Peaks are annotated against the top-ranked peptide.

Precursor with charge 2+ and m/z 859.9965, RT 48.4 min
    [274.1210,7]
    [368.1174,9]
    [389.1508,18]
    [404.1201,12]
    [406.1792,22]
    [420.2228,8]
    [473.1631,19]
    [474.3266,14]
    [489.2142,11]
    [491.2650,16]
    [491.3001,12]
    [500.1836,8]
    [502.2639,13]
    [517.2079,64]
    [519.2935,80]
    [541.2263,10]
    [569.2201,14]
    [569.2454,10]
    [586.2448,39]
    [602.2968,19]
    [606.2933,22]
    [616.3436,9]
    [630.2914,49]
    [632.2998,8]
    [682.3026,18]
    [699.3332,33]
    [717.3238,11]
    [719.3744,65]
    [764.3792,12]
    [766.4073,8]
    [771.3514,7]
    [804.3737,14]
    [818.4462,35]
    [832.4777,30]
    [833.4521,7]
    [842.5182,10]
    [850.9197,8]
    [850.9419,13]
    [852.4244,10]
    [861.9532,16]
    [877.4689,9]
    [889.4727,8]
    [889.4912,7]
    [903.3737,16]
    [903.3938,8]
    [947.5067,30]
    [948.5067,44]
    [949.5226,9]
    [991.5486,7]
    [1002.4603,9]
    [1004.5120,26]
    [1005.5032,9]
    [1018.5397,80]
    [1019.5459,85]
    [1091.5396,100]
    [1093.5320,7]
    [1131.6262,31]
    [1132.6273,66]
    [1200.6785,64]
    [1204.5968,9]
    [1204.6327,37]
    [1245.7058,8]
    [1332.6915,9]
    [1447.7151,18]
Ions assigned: {"491.3001": "a(4)", "502.2639": "b(4)-NH3", "519.2935": "b(4)", "616.3436": "b(5)", "764.3792": "y(8)", "842.5182": "b(7)", "877.4689": "y(9)", "1200.6785": "y(12)"}
Sequences that fit:
1. KYNIPLILTSAATGEK [90%]
PTMs: none; Calculated mass: 1717.9614 Da; Mass error: +9.9 ppm; Intensity explained: 14%; Bonds covered: 4 of 15; Source protein: GTP-binding protein (NEF87_005027, A0ABY6I2G3); Taxon: Candidatus Lokiarchaeum; Measured neutral mass: 1717.978 Da; Stretches of unproven order: K1-I4, T9-K16

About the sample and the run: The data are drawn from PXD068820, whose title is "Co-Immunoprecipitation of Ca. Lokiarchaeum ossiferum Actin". Sample species: Candidatus Lokiarchaeum ossiferum. Conditions of this sample: material: formaldehyde-crosslinked cell lysate; treatment: IgG beads (control); extract: immunoprecipitation, on-bead digest. Digestion: trypsin. The mass spectrometer used for acquisition was timsTOF HT.